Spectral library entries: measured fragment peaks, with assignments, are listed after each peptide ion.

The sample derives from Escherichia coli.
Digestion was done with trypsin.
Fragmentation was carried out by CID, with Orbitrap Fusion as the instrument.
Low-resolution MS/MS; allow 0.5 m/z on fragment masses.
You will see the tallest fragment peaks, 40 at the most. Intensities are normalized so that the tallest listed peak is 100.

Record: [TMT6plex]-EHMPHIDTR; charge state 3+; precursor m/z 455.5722
235.04:3
248.23:2
276.11:44 "y2"
277.08:4
314.25:3
321.38:3
359.17:2 "b1"
369.74:15 "y6^2"
376.29:6
382.63:2
398.01:3
411.27:4
417.33:5
431.17:6 "b5^2"
431.92:4
433.50:6
435.28:4 "y7^2"
437.90:5
439.95:2
440.94:3
443.85:11
446.80:17
448.11:2
449.61:5
463.26:6
473.80:2
493.68:2
495.13:2
496.18:9 "b2"
497.17:3 "b2+i"
504.19:7 "y4"
545.40:100 "b7^2"
546.99:2
569.79:3
603.80:3
627.20:16 "b3"
628.50:4
641.25:2 "y5"
738.40:5 "y6"
752.38:2
Confidence: high